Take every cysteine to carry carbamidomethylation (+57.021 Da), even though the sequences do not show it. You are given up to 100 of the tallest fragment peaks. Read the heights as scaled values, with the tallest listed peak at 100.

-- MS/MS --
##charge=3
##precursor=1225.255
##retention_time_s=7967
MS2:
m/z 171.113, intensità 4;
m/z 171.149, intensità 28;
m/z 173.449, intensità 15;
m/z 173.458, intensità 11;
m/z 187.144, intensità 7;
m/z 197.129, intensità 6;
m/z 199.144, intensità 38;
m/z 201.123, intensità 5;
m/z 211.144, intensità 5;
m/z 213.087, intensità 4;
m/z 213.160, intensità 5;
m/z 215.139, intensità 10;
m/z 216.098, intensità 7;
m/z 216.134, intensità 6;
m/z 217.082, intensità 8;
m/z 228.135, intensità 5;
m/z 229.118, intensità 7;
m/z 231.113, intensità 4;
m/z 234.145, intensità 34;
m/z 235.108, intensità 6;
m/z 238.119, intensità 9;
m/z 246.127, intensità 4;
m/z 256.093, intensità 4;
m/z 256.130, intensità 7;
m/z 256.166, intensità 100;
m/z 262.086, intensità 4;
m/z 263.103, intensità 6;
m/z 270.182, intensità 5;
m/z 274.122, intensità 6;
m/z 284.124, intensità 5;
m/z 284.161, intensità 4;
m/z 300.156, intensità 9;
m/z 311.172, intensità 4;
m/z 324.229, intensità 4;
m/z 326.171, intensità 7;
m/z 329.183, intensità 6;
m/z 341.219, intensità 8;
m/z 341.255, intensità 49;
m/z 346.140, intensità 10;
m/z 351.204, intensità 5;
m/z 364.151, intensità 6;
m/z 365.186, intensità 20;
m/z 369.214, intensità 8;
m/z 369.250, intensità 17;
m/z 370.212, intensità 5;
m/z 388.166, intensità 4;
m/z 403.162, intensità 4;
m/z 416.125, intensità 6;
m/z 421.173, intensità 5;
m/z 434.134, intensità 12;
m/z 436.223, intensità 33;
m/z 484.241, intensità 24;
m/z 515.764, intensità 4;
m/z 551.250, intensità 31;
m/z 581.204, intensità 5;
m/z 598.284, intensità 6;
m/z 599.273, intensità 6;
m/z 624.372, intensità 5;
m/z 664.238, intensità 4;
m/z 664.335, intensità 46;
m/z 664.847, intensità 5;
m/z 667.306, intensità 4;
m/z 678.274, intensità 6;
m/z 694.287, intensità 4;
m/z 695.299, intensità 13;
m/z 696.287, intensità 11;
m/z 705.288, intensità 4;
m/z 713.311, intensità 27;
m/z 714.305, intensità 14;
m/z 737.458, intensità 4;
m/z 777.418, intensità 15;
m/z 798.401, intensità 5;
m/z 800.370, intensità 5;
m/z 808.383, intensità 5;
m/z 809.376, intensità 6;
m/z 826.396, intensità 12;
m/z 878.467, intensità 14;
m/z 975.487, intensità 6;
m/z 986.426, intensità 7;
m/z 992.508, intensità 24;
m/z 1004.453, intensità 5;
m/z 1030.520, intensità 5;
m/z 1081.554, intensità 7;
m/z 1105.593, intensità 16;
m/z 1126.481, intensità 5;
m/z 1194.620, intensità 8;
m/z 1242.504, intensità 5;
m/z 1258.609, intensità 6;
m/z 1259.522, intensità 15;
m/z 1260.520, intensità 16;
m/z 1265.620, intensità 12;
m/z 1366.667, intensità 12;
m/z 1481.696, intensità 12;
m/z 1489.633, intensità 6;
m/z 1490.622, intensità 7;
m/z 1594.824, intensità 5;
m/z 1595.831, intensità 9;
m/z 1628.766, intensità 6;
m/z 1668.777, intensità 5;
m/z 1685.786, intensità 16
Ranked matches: {"VVGIPGTIDNDICGTDFTLGFDTCLNTILDAMSK": "99%"}
Mods: only the fixed ones
Chemical formula: C158H253N39O55S3
Calculated monoisotopic mass: 3672.7361 Da
Protein: ATP-dependent 6-phosphofructokinase (pfkA, Q8RG98)
Species: Fusobacterium nucleatum
Precursor neutral mass: 3672.743 Da
Residues whose order the peaks leave open: P5-T7, D9-D11, I12-L19, S33-K34
Fragment ions: 234.145: y2, 365.186: y3, 436.223: y4, 551.250: y5, 664.335: y6, 777.418: y7, 878.467: y8, 992.508: y9, 1105.593: y10, 1265.620: y11, 1366.667: y12, 1481.696: y13, 1628.766: y14, 1685.786: y15, 199.144: b2, 256.166: b3, 369.250: b4, 624.372: b7, 737.458: b8, 1081.554: b11, 216.134: y2-H2O, 975.487: y9-NH3, 171.149: a2, 341.255: a4, 171.113: int(GI), 187.144: int(TI-CO), 197.129: int(TI-H2O), 201.123: int(ID-CO), 211.144: int(IP), 215.139: int(TI), 216.098: int(NT), 217.082: int(TD), 228.135: int(LN), 229.118: int(ID), 235.108: int(DF-CO), 238.119: int(PGT-H2O), 246.127: int(IC-CO), 256.130: int(PGT), 262.086: int(TC), 263.103: int(DF), 270.182: int(VGI), 274.122: int(IC), 300.156: int(LDA), 311.172: int(LNT-H2O), 329.183: int(LNT), 346.140: int(TDF-H2O), 364.151: int(TDF), 369.214: int(IPGT), 388.166: int(CLN), 421.173: int(GTDF), 434.134: int(CGTD), 484.241: int(PGTID), 598.284: int(PGTIDN)

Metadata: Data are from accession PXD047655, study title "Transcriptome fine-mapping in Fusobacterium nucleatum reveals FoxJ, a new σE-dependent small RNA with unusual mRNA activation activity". The sample is from Fusobacterium nucleatum subsp. nucleatum ATCC 23726. Proteolytic enzyme: trypsin. Peptides were fragmented with HCD and the spectra were recorded on Orbitrap Fusion.